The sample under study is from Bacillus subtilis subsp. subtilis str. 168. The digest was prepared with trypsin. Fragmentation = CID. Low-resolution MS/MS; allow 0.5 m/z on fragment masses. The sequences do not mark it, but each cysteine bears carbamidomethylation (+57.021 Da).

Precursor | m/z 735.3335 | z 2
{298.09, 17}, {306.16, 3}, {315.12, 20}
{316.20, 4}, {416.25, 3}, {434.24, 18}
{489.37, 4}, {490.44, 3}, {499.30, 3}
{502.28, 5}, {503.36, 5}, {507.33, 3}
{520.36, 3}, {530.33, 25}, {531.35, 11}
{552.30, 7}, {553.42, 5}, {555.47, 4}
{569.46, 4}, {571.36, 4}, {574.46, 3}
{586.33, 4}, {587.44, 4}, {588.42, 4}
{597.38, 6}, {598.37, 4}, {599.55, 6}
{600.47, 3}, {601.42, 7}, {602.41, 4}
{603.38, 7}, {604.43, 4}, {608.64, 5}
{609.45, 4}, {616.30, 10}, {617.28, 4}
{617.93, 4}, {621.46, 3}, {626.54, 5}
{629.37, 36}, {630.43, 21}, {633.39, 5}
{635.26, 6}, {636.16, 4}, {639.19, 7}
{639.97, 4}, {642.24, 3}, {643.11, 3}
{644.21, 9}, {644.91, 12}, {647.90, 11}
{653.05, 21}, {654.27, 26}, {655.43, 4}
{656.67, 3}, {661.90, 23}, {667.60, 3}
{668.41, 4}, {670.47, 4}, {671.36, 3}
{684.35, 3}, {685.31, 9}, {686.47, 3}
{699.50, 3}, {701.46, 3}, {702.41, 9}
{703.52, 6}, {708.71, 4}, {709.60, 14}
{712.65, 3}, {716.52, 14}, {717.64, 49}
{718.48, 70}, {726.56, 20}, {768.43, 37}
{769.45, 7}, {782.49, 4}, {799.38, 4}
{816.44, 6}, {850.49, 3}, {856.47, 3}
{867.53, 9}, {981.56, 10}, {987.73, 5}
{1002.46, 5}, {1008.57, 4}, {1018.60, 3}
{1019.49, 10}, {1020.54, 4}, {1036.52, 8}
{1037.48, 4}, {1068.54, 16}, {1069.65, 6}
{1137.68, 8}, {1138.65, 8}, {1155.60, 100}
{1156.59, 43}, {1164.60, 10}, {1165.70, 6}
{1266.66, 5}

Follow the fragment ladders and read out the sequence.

For precursor m/z 735.3335 and charge 2+: neutral mass 1468.652 Da.

Series: y; read from: C-terminus; start: water plus a proton (19.018):
y? 306.16: +287.14 = a gap that could be M + R, or T + W
y? 434.24: +128.08 = K/Q
y? 597.38: +163.14 = Y
y? 654.27: +56.89 = G
y? 768.43: +114.16 = N
y? 867.53: +99.10 = V
y? 981.56: +114.03 = N
y? 1068.54: +86.98 = S
y? 1155.60: +87.06 = S
Whole peptide (MH+) minus the last y ion: 314.06 = a gap that could be K/Q + W

b series from the N-terminal end, starting value H+ (1.007):
b2 315.12: +314.11 = a gap that could be K/Q + W
b4 489.37: +174.25 = a mass that would fit S + S
b5 603.38: +114.01 = N
b6 702.41: +99.03 = V
b7 816.44: +114.03 = N
b9 1036.52: +220.08 = a gap that could be G + Y
b10 1164.60: +128.08 = K/Q
Taking water and the last b ion from MH+ leaves 287.05 = a gap that could be M + R, or T + W

Reading, N- to C-terminus: [314.11 Da]SSNVNGY(K/Q)[287.14 Da] (unresolved stretches are given as masses).

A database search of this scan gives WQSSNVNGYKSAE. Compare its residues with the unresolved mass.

WQ accounts for the 314.11 gap (calc. 314.138).
SAE accounts for the 287.14 gap (calc. 287.112).
Peptide mass: 1468.658 Da (calculated).

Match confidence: confident
Labelled peaks:
mz,ion
306.16,y3
434.24,y4
597.38,y5
654.27,y6
768.43,y7
867.53,y8
981.56,y9
1068.54,y10
1155.60,y11
315.12,b2
489.37,b4
603.38,b5
702.41,b6
816.44,b7
1036.52,b9
1164.60,b10
661.90,b12^2
416.25,y4-H2O
1138.65,y11-NH3
298.09,b2-NH3
586.33,b5-NH3
684.35,b6-H2O
685.31,b6-NH3
799.38,b7-NH3
856.47,b8-NH3
1019.49,b9-NH3
726.56,precursor-H2O^2
655.43,y6 13C
686.47,b6-NH3 13C
769.45,y7 13C
1020.54,b9-NH3 13C
1037.48,b9 13C
1069.65,y10 13C
1156.59,y11 13C
1165.70,b10 13C